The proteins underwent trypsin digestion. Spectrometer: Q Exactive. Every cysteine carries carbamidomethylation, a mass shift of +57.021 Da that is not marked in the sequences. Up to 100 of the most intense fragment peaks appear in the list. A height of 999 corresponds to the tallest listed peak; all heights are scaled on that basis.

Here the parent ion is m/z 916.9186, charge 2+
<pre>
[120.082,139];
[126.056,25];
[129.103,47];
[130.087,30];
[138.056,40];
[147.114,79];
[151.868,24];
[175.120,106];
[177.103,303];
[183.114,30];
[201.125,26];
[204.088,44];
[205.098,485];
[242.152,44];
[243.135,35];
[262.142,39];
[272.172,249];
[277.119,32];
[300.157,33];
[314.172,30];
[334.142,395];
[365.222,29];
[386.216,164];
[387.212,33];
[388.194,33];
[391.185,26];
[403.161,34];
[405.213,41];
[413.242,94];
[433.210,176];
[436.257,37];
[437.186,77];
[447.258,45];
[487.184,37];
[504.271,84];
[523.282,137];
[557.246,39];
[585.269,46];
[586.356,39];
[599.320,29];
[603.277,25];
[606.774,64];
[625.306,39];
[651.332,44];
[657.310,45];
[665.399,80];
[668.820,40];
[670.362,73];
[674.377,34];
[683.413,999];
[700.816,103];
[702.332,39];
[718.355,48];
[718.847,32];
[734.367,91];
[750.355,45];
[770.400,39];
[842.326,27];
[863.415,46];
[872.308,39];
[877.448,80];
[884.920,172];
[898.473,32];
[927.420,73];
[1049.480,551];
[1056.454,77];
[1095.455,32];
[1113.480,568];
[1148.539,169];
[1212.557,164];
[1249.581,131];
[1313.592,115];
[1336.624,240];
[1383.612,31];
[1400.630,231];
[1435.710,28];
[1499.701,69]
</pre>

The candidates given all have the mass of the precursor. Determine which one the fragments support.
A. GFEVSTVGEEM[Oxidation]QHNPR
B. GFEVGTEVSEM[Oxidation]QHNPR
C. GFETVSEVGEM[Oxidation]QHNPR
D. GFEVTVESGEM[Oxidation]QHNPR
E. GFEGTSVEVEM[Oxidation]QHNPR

(A)

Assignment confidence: 99%
Fragment assignments:
- y1, 175.120
- y2, 272.172
- y3, 386.216
- y4, 523.282
- y5, 651.332
- y7, 927.420
- y8, 1056.454
- y9, 1113.480
- y9++, 557.246
- y10, 1212.557
- y10++, 606.774
- y11, 1313.592
- y11++, 657.310
- y12, 1400.630
- y12++, 700.816
- y13, 1499.701
- y13++, 750.355
- b2, 205.098
- b3, 334.142
- b4, 433.210
- y7-CH4SO, 863.415
- y9-CH4SO, 1049.480
- y9-H2O, 1095.455
- y11-CH4SO++, 625.306
- y12-CH4SO, 1336.624
- y12-NH3, 1383.612
- y12-CH4SO++, 668.820
- y13-CH4SO++, 718.355
- b6-H2O, 603.277
- b7-H2O, 702.332
- a2, 177.103
- a4, 405.213
- prec-CH4SO++, 884.920
- int TV-H2O, 183.114
- int TV, 201.125
- int FE, 277.119
- imm F, 120.082